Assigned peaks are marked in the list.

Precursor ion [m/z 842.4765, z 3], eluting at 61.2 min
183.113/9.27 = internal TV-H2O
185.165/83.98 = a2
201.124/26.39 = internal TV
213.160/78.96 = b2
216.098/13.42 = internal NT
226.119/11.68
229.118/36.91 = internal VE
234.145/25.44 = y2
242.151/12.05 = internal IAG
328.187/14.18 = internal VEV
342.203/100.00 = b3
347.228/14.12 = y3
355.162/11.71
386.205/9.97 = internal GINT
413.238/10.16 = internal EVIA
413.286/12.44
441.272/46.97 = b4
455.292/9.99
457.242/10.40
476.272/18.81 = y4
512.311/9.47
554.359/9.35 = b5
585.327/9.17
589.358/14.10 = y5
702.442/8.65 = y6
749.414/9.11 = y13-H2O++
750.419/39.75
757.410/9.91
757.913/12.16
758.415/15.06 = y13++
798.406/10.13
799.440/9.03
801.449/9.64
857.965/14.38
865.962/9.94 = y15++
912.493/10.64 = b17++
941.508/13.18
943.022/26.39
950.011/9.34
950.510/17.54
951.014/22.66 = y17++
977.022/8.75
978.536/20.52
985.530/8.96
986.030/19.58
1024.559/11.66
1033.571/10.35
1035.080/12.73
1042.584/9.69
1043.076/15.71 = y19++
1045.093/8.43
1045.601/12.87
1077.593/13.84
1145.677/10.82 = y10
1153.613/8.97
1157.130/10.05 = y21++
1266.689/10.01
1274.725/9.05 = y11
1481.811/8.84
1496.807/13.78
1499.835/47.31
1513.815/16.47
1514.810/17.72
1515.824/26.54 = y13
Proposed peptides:
- LVEVIAGINTP(+15.99)QETVDKIIEISK (0.30)
- something else (0.70)
Observed mass: 2524.408 Da

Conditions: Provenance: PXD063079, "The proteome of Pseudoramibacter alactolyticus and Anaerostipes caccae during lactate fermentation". The study covers Anaerostipes caccae and Pseudoramibacter alactolyticus. Conditions of this sample: material: cells; time: mid-exponential phase. The proteins had been digested by trypsin. The spectra come from Q Exactive, and fragmentation was by HCD.